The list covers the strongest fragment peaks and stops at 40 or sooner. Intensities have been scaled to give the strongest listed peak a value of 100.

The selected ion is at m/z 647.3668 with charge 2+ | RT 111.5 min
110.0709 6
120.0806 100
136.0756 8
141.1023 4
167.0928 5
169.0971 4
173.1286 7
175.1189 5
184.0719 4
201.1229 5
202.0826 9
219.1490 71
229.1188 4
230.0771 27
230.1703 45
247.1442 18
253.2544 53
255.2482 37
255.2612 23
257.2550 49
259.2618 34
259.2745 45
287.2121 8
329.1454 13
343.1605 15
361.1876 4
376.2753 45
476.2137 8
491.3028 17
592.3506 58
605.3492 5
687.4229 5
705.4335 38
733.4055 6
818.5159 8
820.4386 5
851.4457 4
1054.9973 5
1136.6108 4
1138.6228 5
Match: FVNDLLTDK[TMT6plex], probability 99%
Modifications: a TMT 6/10/11-plex tag on K9; Theoretical neutral mass: 1292.7179 Da; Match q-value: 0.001; Protein match: Protein disulfide-isomerase (MGAL_10B041861, A0A8B6G1S8); Position in protein: 338-346; Measured neutral mass: 1292.719 Da; Order not shown by the fragments: F1-V2
Fragment ions: 376.2753 y1, 491.3028 y2, 592.3506 y3, 705.4335 y4, 818.5159 y5, 247.1442 b2, 361.1876 b3, 476.2137 b4, 687.4229 y4-H2O, 219.1490 a2, 201.1229 internal DL-CO, 202.0826 internal ND-CO, 229.1188 internal DL, 230.0771 internal ND, 329.1454 internal VND, 343.1605 internal NDL, 120.0806 imm. F, 230.1703 whole tag

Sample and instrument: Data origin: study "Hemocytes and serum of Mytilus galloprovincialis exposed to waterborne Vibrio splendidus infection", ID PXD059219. The biological source of the sample is Mytilus galloprovincialis. Experimental condition: run type: fraction series; material: hemocytes; tmt mix: 5 control and 5 Vibrio splendidus infected pools; fraction: high pH fraction 4. enzyme=trypsin. MS/MS acquired on LTQ Orbitrap Elite.